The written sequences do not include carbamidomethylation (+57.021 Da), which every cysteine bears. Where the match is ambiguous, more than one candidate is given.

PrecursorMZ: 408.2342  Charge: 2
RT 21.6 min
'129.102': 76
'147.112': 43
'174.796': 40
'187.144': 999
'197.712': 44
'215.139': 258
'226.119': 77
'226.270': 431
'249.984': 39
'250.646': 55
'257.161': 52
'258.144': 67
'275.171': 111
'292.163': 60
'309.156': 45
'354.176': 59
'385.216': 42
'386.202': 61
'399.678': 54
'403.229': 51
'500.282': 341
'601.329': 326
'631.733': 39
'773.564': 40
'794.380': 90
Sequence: TLTPQQK
Posterior probability: 0.99
Modifications: none
Formula: C35H62N10O12
Theoretical neutral mass: 814.4549 Da
Precursor mass error: -1.2 ppm
Explained intensity: 77%
Bond coverage: 5 of 6
Peak assignments: 187.144 = a2; 500.282 = y4; 601.329 = y5; 215.139 = b2; 275.171 = y2; 226.119 = PQ internal; 129.102 = y1-H2O; 258.144 = y2-NH3; 386.202 = y3-NH3; 292.163 = y5-H2O^2; 354.176 = PQQ internal; 250.646 = y4^2; 257.161 = y2-H2O; 403.229 = y3; 147.112 = y1; 385.216 = y3-H2O

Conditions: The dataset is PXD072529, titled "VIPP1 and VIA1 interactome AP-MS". Species listed for the study: Synechocystis sp. PCC 6803 and Chlamydomonas reinhardtii. The sample: extract: co-immunoprecipitation eluate, in-gel trypsin digest. The enzyme used for digestion was trypsin. The fragmentation method was HCD.